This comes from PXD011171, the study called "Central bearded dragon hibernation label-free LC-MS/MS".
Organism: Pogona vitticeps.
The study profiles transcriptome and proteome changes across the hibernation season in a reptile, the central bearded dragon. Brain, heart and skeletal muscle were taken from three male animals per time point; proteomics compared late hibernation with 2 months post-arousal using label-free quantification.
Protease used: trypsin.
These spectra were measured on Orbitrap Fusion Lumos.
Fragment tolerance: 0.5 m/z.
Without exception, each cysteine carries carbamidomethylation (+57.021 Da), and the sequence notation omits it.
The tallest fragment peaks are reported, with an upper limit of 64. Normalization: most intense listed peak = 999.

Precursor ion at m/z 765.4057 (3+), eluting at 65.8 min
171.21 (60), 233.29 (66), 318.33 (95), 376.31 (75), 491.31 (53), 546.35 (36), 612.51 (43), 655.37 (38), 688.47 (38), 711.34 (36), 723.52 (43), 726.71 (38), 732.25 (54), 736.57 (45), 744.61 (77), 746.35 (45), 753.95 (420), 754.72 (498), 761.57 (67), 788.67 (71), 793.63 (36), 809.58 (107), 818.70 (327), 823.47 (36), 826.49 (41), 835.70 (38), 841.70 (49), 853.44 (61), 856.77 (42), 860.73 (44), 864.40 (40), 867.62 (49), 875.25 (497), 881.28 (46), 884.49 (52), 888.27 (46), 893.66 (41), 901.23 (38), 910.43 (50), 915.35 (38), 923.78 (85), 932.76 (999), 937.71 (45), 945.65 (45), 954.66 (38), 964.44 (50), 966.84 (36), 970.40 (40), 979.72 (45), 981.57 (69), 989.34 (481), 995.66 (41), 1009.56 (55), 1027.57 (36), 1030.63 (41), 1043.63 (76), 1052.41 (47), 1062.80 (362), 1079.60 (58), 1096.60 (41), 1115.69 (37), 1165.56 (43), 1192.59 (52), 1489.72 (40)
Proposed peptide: AVFIDLEPTVIDEVRTGTYR (confidence 90%)
PTMs: none | Chemical formula: C103H164N26O33 | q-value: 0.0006 | Protein match: Tubulin alpha chain (LOC110073670, A0ABM5FNT6) | Residues: 65-84 | Observed mass: 2293.195 Da | Order not shown by the fragments: A1-V2, P8-I11, E13-R20
Assigned peaks: y16++ = 932.76; y15++ = 875.25; y17++ = 989.34; y13++ = 753.95; y18++ = 1062.80; y14++ = 818.70; y14-H2O++ = 809.58; b3 = 318.33; y16-H2O++ = 923.78; b7 = 788.67; y8 = 981.57; b2 = 171.21; y9-NH3 = 1079.60; b8-H2O = 867.62; y9 = 1096.60; b5 = 546.35